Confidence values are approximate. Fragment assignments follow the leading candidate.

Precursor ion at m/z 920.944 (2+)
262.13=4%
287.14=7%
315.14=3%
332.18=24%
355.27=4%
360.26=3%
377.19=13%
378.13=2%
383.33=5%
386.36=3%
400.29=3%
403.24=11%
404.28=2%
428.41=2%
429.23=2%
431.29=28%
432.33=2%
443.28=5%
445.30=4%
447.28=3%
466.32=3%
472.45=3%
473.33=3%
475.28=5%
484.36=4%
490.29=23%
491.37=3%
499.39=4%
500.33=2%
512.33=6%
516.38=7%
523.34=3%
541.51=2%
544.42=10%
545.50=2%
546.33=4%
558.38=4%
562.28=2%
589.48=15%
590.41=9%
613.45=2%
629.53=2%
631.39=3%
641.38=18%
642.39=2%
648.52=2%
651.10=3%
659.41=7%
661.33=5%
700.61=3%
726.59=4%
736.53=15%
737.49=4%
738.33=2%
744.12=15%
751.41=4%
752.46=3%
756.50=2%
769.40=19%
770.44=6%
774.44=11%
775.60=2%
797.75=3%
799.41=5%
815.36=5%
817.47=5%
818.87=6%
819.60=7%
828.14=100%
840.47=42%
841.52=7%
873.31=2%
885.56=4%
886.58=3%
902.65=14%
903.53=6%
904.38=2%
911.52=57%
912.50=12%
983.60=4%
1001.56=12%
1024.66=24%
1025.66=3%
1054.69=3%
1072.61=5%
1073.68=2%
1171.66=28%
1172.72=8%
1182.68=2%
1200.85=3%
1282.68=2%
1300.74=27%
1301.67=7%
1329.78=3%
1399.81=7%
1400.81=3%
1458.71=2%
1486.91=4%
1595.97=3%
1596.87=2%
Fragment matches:
355.27: b4
383.33: y3
512.33: y4
523.34: b6-18
641.38: y5
744.12: y13^2
751.41: y6-18
769.40: y6
770.44: y6 isotope
799.41: b8-18
817.47: b8
828.14: y15^2
840.47: y7
841.52: y7 isotope
911.52: y8
983.60: b10-18
1001.56: b10
1024.66: y9
1025.66: y9 isotope
1054.69: b11-18
1072.61: b11
1073.68: b11 isotope
1171.66: y10
1182.68: b12-18
1282.68: y11-18
1300.74: y11
1329.78: b13
1399.81: y12
1400.81: y12 isotope
1458.71: b14
1486.91: y13
Candidates, best first:
1) GEPASVEFLAAQEEHAR	firm, 99%
Chemical formula: C79H121N23O28
Calculated monoisotopic mass: 1839.8751 Da
Intensity explained: 53%
Bonds covered: 12 of 16
From protein: Protein kinase domain-containing protein (Tb10.6k15.1800, Q38AA0)
Protein positions: 290-306
Taxon: Trypanosoma brucei
Measured neutral mass: 1839.873 Da

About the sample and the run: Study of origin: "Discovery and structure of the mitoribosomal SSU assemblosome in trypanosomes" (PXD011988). Biological source: Trypanosoma brucei brucei TREU927. Protease for the digest: trypsin. What were the spectra measured on? LTQ Orbitrap Elite. Fragment m/z values are accurate only to about 0.5.